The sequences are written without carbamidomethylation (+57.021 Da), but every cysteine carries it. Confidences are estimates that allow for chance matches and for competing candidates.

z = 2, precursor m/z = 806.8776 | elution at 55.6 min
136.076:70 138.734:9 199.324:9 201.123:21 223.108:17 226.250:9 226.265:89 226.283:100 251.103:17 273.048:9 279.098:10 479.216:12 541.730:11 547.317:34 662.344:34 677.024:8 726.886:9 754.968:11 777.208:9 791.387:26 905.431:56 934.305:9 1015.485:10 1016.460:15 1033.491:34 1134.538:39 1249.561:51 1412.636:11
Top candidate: LSYDTQNEDASLTR - very high, 99%
Theoretical neutral mass: 1611.7376 Da | Precursor mass error: +1.9 ppm | Matched intensity: 62% | Bonds covered: 8 of 13 | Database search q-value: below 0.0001 | Protein match: malate dehydrogenase (NADP(+)) (NADP-mdh, Q9FNS5) | Protein's organism: Chlamydomonas reinhardtii
Ion assignments:
mz,ion
547.317,y5
662.344,y6
791.387,y7
905.431,y8
1033.491,y9
1134.538,y10
1249.561,y11
1412.636,y12
201.123,b2
479.216,b4
1015.485,y9-H2O
1016.460,y9-NH3
223.108,int SY-CO
251.103,int SY
279.098,int YD
136.076,Y immonium

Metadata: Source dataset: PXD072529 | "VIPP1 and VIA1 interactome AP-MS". The study's record names Synechocystis sp. PCC 6803 and Chlamydomonas reinhardtii. Conditions of this sample: extract: co-immunoprecipitation eluate, in-gel trypsin digest. Peptides were generated by digestion with trypsin. These are HCD spectra.